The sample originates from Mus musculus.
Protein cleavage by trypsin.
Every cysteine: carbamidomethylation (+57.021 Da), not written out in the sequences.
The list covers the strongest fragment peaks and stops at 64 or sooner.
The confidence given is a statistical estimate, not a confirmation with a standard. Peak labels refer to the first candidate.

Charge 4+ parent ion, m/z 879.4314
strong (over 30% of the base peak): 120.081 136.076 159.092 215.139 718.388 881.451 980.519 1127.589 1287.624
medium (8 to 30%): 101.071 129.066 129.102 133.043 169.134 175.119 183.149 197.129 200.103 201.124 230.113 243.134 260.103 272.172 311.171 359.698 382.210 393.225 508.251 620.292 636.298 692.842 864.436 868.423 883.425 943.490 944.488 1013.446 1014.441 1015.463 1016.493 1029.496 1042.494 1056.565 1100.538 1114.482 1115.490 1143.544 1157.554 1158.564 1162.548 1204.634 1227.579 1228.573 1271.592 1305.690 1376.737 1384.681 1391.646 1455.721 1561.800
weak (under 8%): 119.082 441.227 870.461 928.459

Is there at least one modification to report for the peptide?
No, there is none to report.

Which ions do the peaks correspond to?
y6 = 718.388, y7 = 881.451, Imm-F = 120.081, Imm-Y = 136.076, y8 = 980.519, Imm-W = 159.092, y9 = 1127.589, y10 = 1287.624, y1 = 175.119, y3 = 393.225, b2 = 230.113, b10 = 1271.592, b10^2 = 636.298, y6^2 = 359.698, b11^2 = 692.842, b8 = 1100.538, b7 = 1029.496, Imm-C(cam) = 133.043, y5^2 = 311.171, Imm-Q = 101.071, internal SL = 201.124, b12 = 1455.721, b11 = 1384.681, internal AG = 129.066, y4 = 508.251, internal GAA = 200.103, b9 isotope = 1158.564, b9 = 1157.554, y7^2 = 441.227

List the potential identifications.
  TQFWRYFAGNLASGGAAGATSLCFVYPLDFAR	secure, 99%

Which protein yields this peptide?
ADP/ATP translocase 2 (Slc25a5, P51881), residues 107 to 138.

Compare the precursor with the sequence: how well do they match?
Theory gives m/z 879.4305; the error is then +1.0 ppm.

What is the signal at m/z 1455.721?
It is b12 at m/z 1455.721: the first 12 residues (TQFWRYFAGNLA), charge 1+.